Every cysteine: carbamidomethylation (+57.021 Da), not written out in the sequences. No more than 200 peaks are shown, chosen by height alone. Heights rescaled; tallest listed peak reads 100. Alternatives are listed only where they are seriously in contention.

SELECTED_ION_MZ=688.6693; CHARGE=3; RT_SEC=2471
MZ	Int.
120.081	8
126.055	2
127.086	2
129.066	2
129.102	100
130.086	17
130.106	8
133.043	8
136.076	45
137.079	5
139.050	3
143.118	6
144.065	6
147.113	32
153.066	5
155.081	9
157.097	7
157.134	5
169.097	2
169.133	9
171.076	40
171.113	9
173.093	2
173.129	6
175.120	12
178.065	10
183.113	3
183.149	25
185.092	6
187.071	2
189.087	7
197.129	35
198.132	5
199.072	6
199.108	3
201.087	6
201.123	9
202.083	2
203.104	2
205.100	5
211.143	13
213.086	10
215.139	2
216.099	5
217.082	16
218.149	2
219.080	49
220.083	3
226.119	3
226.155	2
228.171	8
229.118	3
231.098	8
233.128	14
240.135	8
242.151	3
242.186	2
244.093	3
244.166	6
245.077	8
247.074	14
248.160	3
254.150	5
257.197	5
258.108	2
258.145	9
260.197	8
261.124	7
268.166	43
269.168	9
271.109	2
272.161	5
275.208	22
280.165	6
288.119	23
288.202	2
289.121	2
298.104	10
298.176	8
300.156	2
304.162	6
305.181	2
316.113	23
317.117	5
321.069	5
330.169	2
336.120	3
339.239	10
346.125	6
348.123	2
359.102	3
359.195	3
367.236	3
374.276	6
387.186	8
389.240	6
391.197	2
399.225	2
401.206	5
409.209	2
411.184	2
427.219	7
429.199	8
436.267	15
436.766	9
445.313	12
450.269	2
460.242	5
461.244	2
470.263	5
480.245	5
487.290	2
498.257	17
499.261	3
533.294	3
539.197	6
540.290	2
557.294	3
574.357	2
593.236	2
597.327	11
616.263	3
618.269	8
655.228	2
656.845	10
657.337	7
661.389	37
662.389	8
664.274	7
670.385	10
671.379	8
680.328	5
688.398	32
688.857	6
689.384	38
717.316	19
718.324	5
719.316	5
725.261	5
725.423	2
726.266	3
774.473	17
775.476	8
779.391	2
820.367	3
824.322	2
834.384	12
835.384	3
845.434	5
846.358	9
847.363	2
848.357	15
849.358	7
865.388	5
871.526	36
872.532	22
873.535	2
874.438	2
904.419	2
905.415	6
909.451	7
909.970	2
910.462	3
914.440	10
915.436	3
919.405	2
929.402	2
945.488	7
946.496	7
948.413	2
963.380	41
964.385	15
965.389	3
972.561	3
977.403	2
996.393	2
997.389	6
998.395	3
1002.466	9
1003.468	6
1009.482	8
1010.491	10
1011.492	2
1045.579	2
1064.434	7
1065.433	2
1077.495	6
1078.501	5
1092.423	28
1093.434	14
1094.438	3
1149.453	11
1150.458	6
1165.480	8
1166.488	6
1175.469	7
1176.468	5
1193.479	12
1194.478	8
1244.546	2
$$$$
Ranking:
1) DMTNRTEDETPLSEAVKK - confident
Modified residues: none
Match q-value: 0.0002
Source protein: Histidine--tRNA ligase (hisS, P60920)
Ions assigned: 147.11 y1, 275.21 y2, 374.28 y3, 445.31 y4, 574.36 y5, 661.39 y6, 774.47 y7, 871.53 y8, 436.27 y8^2, 247.07 b2, 348.12 b3, 618.27 b5, 719.32 b6, 848.36 b7, 963.38 b8, 1092.42 b9, 1193.48 b10, 129.10 y1-H2O, 130.09 y1-NH3, 257.20 y2-H2O, 1175.47 b10-H2O, 219.08 a2, 820.37 a7, 1064.43 a9, 1165.48 a10, 280.17 internal PLS-H2O, 288.12 internal SEA, 298.18 internal PLS, 300.16 internal EAV, 330.17 internal LSE, 346.13 internal TED, 387.19 internal SEAV, 399.23 internal TPLS, 401.21 internal LSEA, 427.22 internal PLSE, 498.26 internal PLSEA, 597.33 internal PLSEAV, 130.11 y1-H2O isotope, 220.08 a2 isotope, 289.12 internal SEA isotope, 436.77 y8^2 isotope, 499.26 internal PLSEA isotope, 662.39 y6 isotope, 775.48 y7 isotope, 849.36 b7 isotope, 872.53 y8 isotope, 873.54 y8 2nd isotope, 964.39 b8 isotope, 965.39 b8 2nd isotope, 1065.43 a9 isotope, 1093.43 b9 isotope, 1094.44 b9 2nd isotope, 1166.49 a10 isotope, 1176.47 b10-H2O isotope, 1194.48 b10 isotope

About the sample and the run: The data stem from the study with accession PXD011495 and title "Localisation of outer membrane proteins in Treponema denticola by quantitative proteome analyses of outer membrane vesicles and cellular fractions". The sample comes from Treponema denticola ATCC 35405. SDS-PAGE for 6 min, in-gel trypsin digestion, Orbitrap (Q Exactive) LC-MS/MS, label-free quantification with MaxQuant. Peptides were produced with trypsin as the protease. Spectra were acquired on Q Exactive.